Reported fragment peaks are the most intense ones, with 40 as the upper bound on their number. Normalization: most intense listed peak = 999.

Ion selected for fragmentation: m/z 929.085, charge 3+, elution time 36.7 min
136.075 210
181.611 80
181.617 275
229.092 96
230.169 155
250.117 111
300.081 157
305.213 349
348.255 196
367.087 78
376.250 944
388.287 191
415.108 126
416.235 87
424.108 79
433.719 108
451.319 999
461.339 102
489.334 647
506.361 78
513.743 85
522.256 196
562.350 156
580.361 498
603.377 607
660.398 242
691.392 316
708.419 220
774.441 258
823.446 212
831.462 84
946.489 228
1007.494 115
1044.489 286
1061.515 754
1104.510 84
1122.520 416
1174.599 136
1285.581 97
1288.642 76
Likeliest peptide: [TMTpro]-ALNGNGDDLNNYDS[Phospho]DDQEK[TMTpro] (confident)
PTMs: a TMTpro tag on the N-terminus, phosphorylation on S14 and a TMTpro tag on K19; Monoisotopic mass: 2784.2373 Da; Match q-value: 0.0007; Termini: one end was not made by the enzyme; Order taken from the database: N11-D15
Peak assignments:
451.32,y1
376.25,b1
1061.52,b8
489.33,b2
603.38,b3
580.36,y2
1122.52,y7-H3PO4
305.21,tag ion
691.39,y3-NH3
1044.49,b8-NH3
774.44,b5
660.40,b4
946.49,b7
708.42,y3
823.45,y4
136.08,immonium Y
348.26,a1
562.35,y2-H2O
1174.60,b9
1007.49,y6-H3PO4
461.34,a2
1285.58,y8-H3PO4
229.09,int. NN
831.46,b6
1288.64,b10

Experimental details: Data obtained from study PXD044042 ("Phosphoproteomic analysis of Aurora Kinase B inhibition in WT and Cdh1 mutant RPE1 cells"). This one is from Homo sapiens. Sample details: strain: RPE1; material: cells; tmt mix: wild type and Cdh1 mutant, barasertib and untreated. Proteolytic enzyme: trypsin. Precursors were fragmented using HCD; instrument: Orbitrap Eclipse.